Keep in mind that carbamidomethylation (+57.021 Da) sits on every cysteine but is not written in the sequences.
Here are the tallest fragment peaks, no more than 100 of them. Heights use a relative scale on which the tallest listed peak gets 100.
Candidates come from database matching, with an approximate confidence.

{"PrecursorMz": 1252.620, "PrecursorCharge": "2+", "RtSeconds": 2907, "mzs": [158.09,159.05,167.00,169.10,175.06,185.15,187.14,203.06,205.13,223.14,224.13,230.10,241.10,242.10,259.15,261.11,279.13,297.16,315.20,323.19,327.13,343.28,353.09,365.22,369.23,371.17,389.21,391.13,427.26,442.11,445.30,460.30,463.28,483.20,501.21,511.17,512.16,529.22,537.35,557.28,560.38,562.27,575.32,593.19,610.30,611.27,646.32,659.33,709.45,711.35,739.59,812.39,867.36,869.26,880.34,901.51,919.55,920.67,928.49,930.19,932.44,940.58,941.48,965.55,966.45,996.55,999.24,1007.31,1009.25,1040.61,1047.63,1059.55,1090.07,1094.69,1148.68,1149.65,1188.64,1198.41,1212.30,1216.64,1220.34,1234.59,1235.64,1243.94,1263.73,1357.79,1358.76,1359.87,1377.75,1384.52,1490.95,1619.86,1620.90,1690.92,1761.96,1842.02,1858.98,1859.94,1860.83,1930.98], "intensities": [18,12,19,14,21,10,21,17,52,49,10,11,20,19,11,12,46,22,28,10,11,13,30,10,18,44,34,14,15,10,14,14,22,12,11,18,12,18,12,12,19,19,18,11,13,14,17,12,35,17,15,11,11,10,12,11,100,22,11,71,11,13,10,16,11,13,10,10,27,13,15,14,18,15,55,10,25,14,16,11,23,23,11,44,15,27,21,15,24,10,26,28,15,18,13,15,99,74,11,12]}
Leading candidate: GTTEVSAPAAELNDTKPIFGNSER
Assignment confidence: high
Runners-up: none
Modifications: none
Calculated mass: 2503.2191 Da
From protein: Kinetoplast-associated protein, putative (Tb08.10K10.440, Q57YV4)
Protein positions: 238-261
Organism: Trypanosoma brucei
Neutral mass: 2503.225 Da
Order taken from the database: G1-E4, P17-I18, G20-N21, S22-E23
Annotation: y1 = 175.06; b4-H2O = 371.17; b4 = 389.21; y3 = 391.13; a5 = 460.30; b6-H2O = 557.28; y5 = 562.27; b6 = 575.32; b7 = 646.32; y6 = 709.45; y8-H2O = 901.51; y8 = 919.55; y8 M+1 = 920.67; y17(2+) = 930.19; y18(2+) = 965.55; b11-H2O = 996.55; y19(2+) = 1009.25; y9 = 1047.63; y10 = 1148.68; y10 M+1 = 1149.65; p-H2O(2+) = 1243.94; y11 = 1263.73; y12 = 1377.75; y13 = 1490.95; y14 = 1619.86; y14 M+1 = 1620.90; y15 = 1690.92; y16 = 1761.96; y17-NH3 = 1842.02; y17 = 1858.98; y17 M+1 = 1859.94

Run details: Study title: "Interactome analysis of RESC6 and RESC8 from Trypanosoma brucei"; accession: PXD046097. Material from Trypanosoma brucei was analysed. Recorded for this sample: strain: procyclic form 29-13; material: mitochondrial extract; extract: streptavidin pulldown of biotinylated proteins; genotype: RESC6-TurboID, RESC14 RNAi. The enzyme used for digestion was trypsin. Acquisition details: instrument Orbitrap Fusion Lumos, fragmentation HCD. Fragment m/z values are accurate only to about 0.5.